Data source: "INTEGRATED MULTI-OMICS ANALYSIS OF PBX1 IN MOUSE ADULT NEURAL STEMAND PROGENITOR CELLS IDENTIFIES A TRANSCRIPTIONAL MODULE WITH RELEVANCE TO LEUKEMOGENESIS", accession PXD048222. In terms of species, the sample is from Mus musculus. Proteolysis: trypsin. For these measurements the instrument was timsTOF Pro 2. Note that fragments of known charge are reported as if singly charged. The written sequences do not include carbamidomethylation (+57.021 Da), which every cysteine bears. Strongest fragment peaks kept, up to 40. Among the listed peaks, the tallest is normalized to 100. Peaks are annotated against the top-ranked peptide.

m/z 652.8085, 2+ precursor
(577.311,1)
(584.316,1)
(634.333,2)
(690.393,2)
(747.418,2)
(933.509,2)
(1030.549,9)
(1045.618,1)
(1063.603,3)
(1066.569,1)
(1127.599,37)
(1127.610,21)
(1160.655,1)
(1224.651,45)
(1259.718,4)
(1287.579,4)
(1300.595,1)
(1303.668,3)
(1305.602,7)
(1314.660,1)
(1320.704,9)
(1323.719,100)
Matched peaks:
584.316  y5
Shortlist:
1. WDNGTFPGWPK [toss-up, 60%]
Measured neutral mass: 1303.602 Da